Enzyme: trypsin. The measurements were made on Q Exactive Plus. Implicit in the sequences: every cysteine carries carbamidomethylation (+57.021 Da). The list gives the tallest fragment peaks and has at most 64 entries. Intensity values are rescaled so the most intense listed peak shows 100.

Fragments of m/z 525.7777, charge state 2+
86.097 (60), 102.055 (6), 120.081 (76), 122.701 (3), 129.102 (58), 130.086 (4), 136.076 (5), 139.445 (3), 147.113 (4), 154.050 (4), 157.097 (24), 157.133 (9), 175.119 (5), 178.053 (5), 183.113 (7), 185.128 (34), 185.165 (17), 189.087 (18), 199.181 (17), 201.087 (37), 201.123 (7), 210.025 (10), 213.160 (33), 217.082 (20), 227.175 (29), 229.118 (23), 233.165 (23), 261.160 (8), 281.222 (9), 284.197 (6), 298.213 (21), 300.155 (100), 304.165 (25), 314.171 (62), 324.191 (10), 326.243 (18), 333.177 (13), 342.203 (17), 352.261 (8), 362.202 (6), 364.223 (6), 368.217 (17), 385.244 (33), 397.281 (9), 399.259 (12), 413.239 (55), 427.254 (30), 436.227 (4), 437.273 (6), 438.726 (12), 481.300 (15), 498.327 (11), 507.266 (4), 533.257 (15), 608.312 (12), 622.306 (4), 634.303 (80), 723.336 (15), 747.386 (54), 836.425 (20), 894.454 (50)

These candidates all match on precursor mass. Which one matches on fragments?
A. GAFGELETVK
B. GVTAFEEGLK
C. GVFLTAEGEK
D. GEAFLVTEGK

C (GVFLTAEGEK). In terms of matched b and y ions, the counts are 1 for A, 3 for B, 8 for C and 2 for D.

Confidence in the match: 99%
Peak identities: y1 = 147.113, y3 = 333.177, y5 = 533.257, y6 = 634.303, y7 = 747.386, y8 = 894.454, b2 = 157.097, b3 = 304.165, y1-NH3 = 130.086, y8-H2O++ = 438.726, a2 = 129.102, imm. L/I = 86.097, imm. E = 102.055, imm. F = 120.081